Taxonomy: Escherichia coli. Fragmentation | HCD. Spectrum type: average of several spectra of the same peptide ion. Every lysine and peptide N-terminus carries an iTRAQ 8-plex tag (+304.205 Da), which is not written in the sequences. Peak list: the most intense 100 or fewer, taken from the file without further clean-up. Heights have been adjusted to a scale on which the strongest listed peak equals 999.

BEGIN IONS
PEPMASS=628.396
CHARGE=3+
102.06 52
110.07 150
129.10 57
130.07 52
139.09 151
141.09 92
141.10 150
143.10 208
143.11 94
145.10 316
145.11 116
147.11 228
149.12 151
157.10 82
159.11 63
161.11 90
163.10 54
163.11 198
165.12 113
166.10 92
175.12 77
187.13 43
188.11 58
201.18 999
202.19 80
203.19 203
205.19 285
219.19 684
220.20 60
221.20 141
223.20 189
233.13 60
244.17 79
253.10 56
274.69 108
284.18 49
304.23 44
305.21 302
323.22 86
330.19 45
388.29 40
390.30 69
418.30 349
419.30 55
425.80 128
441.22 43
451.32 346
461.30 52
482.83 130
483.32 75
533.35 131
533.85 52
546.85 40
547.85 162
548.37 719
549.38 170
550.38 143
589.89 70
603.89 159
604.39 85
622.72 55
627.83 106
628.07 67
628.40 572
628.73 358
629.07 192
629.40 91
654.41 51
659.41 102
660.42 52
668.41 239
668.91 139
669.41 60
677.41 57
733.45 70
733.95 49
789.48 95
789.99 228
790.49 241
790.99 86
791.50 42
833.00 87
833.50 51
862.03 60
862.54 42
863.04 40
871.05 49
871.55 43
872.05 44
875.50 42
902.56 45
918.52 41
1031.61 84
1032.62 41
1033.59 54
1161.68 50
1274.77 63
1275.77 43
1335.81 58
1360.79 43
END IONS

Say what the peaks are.
451.32 (y1+ +K), 548.37 (y2+ +P), 274.69 (y2++), 677.41 (y3+ +E), 790.49 (y4+ +L), 1033.59 (y6+ +NE), 733.45 (y7++ +K), 418.30 (b1+ +I), 425.80 (b2++ +K), 482.83 (b3++ +N), 603.89 (b5++ +EL), 1335.81 (b6+ +E), 668.41 (b6++), 659.41 (y3-H2O+), 390.30 (a1+), 622.72 (precursor-NH3+++), 628.40 (precursor+++), 789.48 (KNEL internal), 102.06 (imm(E)), 305.21 (cleaved tag), 419.30 (b1+ 13C), 483.32 (b3++ 13C), 549.38 (y2+ 13C), 604.39 (b5++ 13C), 628.73 (precursor+++ 13C), 629.07 (precursor+++ 13C2), 629.40 (precursor+++ 13C3), 660.42 (y3-H2O+ 13C), 668.91 (b6++ 13C), 669.41 (b6++ 13C2), 733.95 (y7++ 13C), 791.50 (y4+ 13C)

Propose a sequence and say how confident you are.
IKNELEPK
Match probability: 99%
Alternative assignments: none in contention